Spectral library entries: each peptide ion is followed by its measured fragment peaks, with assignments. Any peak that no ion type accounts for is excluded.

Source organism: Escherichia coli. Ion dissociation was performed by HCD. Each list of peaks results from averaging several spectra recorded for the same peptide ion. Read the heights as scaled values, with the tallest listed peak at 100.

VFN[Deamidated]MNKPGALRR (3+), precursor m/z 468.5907
120.082|79 = Imm-F; 155.083|5 = int PG; 175.120|31 = y1; 219.151|53 = a2; 226.120|8 = int PGA; 243.147|5 = int NK; 247.146|9 = b2; 335.214|10 = y6 2+;
362.174|5 = b3; 386.547|5 = y10 3+; 399.263|11 = y7 2+; 435.571|13 = y11 3+; 456.284|14 = y8 2+; 521.805|59 = y9 2+; 570.810|14 = y10-NH3 2+; 579.319|100 = y10 2+;
644.346|11 = y11-NH3 2+; 652.853|69 = y11 2+; 669.421|18 = y6
Reliability: firm

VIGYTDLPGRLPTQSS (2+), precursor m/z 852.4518
136.076|11 = Imm-Y; 185.165|38 = a2; 213.160|14 = b2; 270.182|15 = b3; 303.122|5 = y3-H2O; 322.142|7 = int GYT; 519.237|6 = y5; 649.315|8 = b6;
845.427|8 = y8; 942.498|100 = y9; 1055.587|26 = y10; 1056.575|11 = y10 13C; 1072.586|5 = b10; 1170.598|15 = y11; 1271.630|36 = y12; 1272.653|17 = y12 13C;
1491.714|24 = y14
Reliability: firm

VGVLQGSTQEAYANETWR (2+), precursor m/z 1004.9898
129.103|17 = a2; 157.098|12 = b2; 175.119|28 = y1; 242.150|41 = int LQ; 256.165|86 = b3; 270.182|17 = int GVL; 462.250|24 = y3; 591.286|13 = y4;
705.336|27 = y5; 758.376|16 = y6-H2O; 776.365|62 = y6; 939.435|66 = y7; 1010.474|52 = y8; 1139.517|56 = y9; 1267.571|33 = y10; 1368.614|39 = y11;
1455.659|32 = y12; 1512.680|100 = y13; 1623.695|23 = y14-NH3; 1640.729|25 = y14
Reliability: firm

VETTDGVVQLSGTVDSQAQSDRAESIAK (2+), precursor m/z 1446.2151
218.150|15 = y2; 229.118|13 = b2; 318.129|5 = int TTD; 331.234|8 = y3; 345.177|4 = int SGTV; 371.193|5 = int DGVV; 413.203|6 = b4-H2O; 418.266|36 = y4;
546.240|10 = b5; 547.309|8 = y5; 575.268|7 = a6; 585.251|29 = b6-H2O; 603.262|31 = b6; 618.346|8 = y6; 674.336|23 = a7; 684.320|41 = b7-H2O;
702.331|58 = b7; 774.447|52 = y7; 783.389|19 = b8-H2O; 801.398|30 = b8; 889.474|8 = y8; 911.447|7 = b9-H2O; 929.456|22 = b9; 976.505|26 = y9;
1024.530|8 = b10-H2O; 1042.540|27 = b10; 1046.021|6 = y20 2+; 1095.553|13 = y21 2+; 1104.565|16 = y10; 1129.572|9 = b11; 1165.090|6 = y23-NH3 2+; 1173.598|48 = y23 2+;
1303.658|8 = y12; 1332.161|12 = y26 2+; 1373.672|6 = y13-NH3; 1390.693|100 = y13; 1437.210|20 = parent-H2O 2+; 1501.734|11 = b15; 1505.718|37 = y14; 1604.786|19 = y15;
1705.831|12 = y16; 1745.833|7 = y17-NH3; 1762.856|47 = y17; 1831.878|7 = y18-H2O; 1849.889|82 = y18; 1945.945|9 = y19-NH3; 1962.976|47 = y19; 2073.024|8 = y20-H2O;
2074.013|20 = y20-NH3; 2091.036|43 = y20; 2190.103|35 = y21; 2474.175|9 = b24
Reliability: firm